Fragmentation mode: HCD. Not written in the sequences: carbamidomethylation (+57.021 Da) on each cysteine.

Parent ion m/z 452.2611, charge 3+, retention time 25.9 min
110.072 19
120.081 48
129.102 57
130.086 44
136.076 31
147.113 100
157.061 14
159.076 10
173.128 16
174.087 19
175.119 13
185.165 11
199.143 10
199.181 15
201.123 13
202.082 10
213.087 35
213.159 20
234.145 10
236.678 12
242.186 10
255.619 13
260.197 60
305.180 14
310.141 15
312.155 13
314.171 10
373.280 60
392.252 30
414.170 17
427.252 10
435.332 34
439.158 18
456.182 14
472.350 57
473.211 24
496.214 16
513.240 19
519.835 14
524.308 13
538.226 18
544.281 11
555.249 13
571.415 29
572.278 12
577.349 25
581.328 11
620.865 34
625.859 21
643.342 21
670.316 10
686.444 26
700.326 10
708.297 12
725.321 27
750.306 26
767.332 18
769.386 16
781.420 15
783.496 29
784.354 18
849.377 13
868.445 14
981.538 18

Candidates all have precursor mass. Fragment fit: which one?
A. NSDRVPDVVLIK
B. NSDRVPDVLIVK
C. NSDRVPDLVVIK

Best fit: A
Count the b and y ions that match: 16 for A, 14 for B and 13 for C.

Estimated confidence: almost certain, 99%
Fragment ions: 147.113 [y1 +K], 260.197 [y2 +I], 373.280 [y3 +L], 472.350 [y4 +V], 236.678 [y4++], 571.415 [y5 +V], 686.444 [y6 +D], 783.496 [y7 +P], 392.252 [y7++], 519.835 [y9++ +RV], 577.349 [y10++ +D], 620.865 [y11++ +S], 202.082 [b2 +NS], 473.211 [b4 +DR], 572.278 [b5 +V], 784.354 [b7 +PD], 129.102 [y1-H2O], 130.086 [y1-NH3], 242.186 [y2-H2O], 456.182 [b4-NH3], 555.249 [b5-NH3], 767.332 [b7-NH3], 174.087 [a2], 544.281 [a5], 185.165 [VL-CO internal], 199.143 [VV internal], 213.087 [PD internal], 213.159 [VL internal], 312.155 [VPD internal], 314.171 [DVV internal], 427.252 [DVVL internal], 524.308 [PDVVL internal]